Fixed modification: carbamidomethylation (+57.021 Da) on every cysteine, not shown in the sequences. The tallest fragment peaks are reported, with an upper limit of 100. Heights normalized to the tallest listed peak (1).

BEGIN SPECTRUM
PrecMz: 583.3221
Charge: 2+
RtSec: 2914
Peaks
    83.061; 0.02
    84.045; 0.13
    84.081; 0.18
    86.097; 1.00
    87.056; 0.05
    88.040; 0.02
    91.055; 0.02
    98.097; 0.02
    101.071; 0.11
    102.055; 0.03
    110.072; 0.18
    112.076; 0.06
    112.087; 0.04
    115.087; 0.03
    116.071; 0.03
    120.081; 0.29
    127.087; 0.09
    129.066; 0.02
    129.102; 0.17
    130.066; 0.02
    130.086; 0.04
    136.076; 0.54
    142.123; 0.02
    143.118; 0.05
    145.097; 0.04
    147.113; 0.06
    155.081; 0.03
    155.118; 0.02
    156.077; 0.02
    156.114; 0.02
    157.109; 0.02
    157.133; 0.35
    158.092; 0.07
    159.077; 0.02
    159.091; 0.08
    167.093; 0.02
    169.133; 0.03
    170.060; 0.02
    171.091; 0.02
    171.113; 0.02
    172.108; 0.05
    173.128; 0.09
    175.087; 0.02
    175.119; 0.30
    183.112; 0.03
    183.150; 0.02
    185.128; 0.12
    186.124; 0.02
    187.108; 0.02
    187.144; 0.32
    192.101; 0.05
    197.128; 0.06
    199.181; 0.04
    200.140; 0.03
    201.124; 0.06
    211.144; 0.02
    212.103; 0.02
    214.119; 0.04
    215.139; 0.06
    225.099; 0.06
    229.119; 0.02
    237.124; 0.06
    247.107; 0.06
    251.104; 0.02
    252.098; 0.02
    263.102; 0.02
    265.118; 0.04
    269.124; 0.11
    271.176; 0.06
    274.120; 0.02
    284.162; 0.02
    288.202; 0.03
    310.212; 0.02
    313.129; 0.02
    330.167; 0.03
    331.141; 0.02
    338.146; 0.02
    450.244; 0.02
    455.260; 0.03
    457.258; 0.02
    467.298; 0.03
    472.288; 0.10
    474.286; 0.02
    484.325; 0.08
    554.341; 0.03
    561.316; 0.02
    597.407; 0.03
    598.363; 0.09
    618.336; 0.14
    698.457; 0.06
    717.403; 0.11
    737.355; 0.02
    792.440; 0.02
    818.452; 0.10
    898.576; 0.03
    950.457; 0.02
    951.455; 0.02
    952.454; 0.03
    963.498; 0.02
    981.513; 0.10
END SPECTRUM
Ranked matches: {"AIYTVGSWIR": 0.99}
PTMs: none
Calculated mass: 1164.6291 Da
Error: +0.4 ppm
Intensity explained: 49%
Bond coverage: 8 of 9
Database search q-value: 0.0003
Measured neutral mass: 1164.630 Da
Order taken from the database: A1-I2
Peak labels: 86.097: imm L/I | 112.087: imm R-NH3 | 136.076: imm Y | 157.109: y1-H2O | 157.133: a2 | 158.092: y1-NH3 | 159.091: imm W | 173.128: int TV-CO | 175.119: y1 | 183.112: int TV-H2O | 185.128: b2 | 201.124: int TV | 237.124: int YT-CO | 247.107: int YT-H2O | 265.118: int YT | 271.176: y2-NH3 | 274.120: int SW | 288.202: y2 | 313.129: int GSW-H2O | 331.141: int GSW | 457.258: y3-NH3 | 474.286: y3 | 561.316: y4 | 618.336: y5 | 717.403: y6 | 818.452: y7 | 963.498: y8-H2O | 981.513: y8

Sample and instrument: The sample was digested using trypsin. Peptides were fragmented with HCD.